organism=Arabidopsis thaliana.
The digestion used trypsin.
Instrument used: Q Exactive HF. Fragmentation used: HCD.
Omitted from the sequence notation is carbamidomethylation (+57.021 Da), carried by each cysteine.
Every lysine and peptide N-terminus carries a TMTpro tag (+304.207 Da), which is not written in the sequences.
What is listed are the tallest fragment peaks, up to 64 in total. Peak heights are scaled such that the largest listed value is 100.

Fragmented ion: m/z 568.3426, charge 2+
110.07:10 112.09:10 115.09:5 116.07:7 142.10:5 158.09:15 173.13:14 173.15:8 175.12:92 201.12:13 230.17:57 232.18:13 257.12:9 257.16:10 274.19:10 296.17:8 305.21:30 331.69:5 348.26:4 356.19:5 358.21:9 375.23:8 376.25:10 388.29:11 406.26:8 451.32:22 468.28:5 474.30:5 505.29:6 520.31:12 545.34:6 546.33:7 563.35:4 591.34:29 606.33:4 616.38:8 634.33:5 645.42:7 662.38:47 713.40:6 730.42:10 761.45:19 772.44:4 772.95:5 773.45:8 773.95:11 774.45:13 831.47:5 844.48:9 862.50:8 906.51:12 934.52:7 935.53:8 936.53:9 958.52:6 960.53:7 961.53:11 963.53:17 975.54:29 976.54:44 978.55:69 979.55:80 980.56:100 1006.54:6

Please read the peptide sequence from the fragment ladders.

At charge 2+, a precursor m/z of 568.3426 gives a neutral mass of 1134.671 Da.

y series, C-terminal end first, starting from the mass of water plus a proton (19.018):
y1 175.12: +156.10 = R
y2 274.19: +99.07 = V
y3 375.23: +101.04 = T
y4 474.30: +99.07 = V
y5 545.34: +71.04 = A
y6 616.38: +71.04 = A
y7 730.42: +114.04 = N
Subtract the last y ion from the whole peptide (MH+): 405.26 = T with the terminal +304.21

We read the b series from the N-terminus, starting from a proton (1.007):
b1 406.26: +405.25 = T with the terminal +304.21
b2 520.31: +114.05 = N
b3 591.34: +71.03 = A
b4 662.38: +71.04 = A
b5 761.45: +99.07 = V
b6 862.50: +101.05 = T
The whole peptide (MH+ - H2O) lies 255.17 above the last b ion, matching a gap that could be R + V

The matched sequence, TNAAVTVR, has a theoretical mass of 1134.668 Da.

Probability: 99%
Peaks accounted for: Imm-R-17 = 112.09, y1-17 = 158.09, y1 = 175.12, int NAA = 257.12, y2-17 = 257.16, y2 = 274.19, whole tag = 305.21, int NAAV = 356.19, y3-17 = 358.21, y3 = 375.23, b1 = 406.26, y4 = 474.30, b2 = 520.31, y5 = 545.34, a3 = 563.35, b3 = 591.34, y6 = 616.38, b4 = 662.38, y7-17 = 713.40, y7 = 730.42, b5 = 761.45, b6-18 = 844.48, b6 = 862.50